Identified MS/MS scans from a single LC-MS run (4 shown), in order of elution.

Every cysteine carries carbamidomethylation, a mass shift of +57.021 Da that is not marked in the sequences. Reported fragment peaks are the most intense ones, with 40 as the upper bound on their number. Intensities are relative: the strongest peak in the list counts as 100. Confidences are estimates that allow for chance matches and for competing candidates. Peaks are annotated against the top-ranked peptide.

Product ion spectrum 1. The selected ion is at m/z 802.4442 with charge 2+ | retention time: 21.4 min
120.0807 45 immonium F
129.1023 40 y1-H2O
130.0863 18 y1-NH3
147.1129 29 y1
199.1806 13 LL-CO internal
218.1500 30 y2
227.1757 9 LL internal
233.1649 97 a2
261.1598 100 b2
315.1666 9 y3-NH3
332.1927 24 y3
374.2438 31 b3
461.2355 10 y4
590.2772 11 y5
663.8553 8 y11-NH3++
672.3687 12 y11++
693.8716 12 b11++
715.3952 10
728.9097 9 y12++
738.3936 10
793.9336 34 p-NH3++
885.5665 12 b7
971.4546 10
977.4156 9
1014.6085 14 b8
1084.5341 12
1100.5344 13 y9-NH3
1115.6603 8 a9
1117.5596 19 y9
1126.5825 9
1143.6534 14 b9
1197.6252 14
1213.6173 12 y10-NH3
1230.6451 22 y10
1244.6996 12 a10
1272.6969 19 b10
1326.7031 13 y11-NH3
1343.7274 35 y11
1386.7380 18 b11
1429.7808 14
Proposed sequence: FLLINRKEEENAK - firm
Chemical formula: C71H118N20O22; Mass error: +0.6 ppm

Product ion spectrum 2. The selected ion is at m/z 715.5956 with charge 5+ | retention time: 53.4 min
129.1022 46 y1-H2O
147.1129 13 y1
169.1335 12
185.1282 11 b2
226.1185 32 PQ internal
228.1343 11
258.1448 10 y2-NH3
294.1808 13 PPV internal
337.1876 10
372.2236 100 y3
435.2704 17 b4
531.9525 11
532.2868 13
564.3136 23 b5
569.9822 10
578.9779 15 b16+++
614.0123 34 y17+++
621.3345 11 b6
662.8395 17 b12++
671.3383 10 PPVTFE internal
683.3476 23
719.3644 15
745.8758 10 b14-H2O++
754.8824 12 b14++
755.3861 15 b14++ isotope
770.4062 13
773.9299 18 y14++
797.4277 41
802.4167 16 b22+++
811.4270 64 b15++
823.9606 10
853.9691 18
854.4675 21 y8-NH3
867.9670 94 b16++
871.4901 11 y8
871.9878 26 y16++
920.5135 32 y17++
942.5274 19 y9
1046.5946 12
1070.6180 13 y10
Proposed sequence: ALLHEGPESPHRPSLIPPVTFEVKAESLGIPQK - firm
Chemical formula: C163H261N43O47; Mass error: +1.7 ppm

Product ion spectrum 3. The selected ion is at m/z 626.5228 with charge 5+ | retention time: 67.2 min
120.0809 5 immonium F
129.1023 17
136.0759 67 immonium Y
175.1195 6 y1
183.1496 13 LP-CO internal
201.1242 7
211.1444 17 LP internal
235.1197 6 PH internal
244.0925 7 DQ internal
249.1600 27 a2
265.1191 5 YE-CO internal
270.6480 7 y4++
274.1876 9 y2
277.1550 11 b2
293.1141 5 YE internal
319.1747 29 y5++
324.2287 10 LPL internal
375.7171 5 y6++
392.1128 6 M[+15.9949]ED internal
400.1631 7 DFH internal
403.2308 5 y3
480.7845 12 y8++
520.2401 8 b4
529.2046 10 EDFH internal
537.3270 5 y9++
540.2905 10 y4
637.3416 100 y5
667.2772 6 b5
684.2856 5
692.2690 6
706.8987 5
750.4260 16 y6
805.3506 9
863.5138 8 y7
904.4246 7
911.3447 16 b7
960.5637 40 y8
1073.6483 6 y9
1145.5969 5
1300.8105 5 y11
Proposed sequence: YLDQM[+15.9949]EDLYEDFHIVKLPLLPHEVR - firm
Chemical formula: C144H218N34O42S; Mass error: +2.8 ppm

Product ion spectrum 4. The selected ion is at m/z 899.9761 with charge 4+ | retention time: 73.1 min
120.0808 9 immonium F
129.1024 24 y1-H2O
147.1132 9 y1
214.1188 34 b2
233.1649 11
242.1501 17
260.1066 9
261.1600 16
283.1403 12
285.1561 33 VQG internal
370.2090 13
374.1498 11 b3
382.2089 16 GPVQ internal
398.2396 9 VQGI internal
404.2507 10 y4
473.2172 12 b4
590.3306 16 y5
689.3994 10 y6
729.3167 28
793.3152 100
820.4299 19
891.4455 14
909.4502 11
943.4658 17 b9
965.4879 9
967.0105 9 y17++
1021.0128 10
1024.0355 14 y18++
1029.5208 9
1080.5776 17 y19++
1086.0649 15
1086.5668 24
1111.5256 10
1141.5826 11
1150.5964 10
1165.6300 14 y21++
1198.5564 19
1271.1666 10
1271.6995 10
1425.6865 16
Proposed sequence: [+43.0058]-AVCVLKGDGPVQGIINFEQKESNGPVKVWGSIK - good
Chemical formula: C160H258N44O48S; Mass error: -1.9 ppm

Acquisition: The sample originates from Homo sapiens. Sample conditions: clinical group: histologically normal; time: adult; material: natural killer cells; extract: basic reversed-phase peptide fractionation; method: basic reversed-phase fractionation, LTQ Orbitrap Elite; fraction: 26. Cleaved with trypsin. Fragmentation method: HCD.